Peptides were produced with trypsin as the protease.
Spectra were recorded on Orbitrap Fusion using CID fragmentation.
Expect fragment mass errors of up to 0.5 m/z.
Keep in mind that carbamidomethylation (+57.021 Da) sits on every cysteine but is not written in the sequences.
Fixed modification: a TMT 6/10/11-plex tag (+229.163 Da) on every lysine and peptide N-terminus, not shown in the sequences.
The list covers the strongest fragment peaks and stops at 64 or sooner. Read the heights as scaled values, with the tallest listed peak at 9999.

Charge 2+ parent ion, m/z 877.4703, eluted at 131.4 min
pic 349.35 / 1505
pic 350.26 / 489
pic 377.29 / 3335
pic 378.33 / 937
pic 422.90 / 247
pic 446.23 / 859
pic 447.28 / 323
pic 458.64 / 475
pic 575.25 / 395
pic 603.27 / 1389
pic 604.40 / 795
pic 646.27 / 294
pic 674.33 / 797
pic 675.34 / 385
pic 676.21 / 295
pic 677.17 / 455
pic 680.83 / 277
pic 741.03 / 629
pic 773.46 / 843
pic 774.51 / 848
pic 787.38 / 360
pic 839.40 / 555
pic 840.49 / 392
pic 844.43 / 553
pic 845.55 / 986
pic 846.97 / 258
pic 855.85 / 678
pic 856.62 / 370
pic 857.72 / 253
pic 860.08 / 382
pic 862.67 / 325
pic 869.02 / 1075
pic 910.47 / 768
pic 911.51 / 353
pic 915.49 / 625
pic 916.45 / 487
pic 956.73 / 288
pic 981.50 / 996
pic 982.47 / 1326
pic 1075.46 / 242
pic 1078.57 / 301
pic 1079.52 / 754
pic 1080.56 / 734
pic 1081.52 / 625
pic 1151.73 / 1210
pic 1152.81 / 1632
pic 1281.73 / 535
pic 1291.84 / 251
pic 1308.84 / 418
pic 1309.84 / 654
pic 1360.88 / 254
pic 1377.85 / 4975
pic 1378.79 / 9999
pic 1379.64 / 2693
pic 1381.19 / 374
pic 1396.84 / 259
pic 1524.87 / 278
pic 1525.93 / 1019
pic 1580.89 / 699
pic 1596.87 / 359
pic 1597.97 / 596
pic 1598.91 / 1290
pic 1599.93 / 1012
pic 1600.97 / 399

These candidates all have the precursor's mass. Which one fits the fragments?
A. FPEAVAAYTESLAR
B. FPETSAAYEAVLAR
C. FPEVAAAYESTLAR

Choice A (FPEAVAAYTESLAR). Matched ions (b and y): 17 for A, 6 for B and 12 for C.

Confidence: 99%
Ion assignments:
839.40  y7
910.47  y8
981.50  y9
1151.73  y11
1377.85  y13
377.29  b1
603.27  b3
674.33  b4
773.46  b5
844.43  b6
915.49  b7
1078.57  b8
349.35  a1
446.23  y4 or a2
378.33  b1 iso1
675.34  b4 iso1
911.51  y8 iso1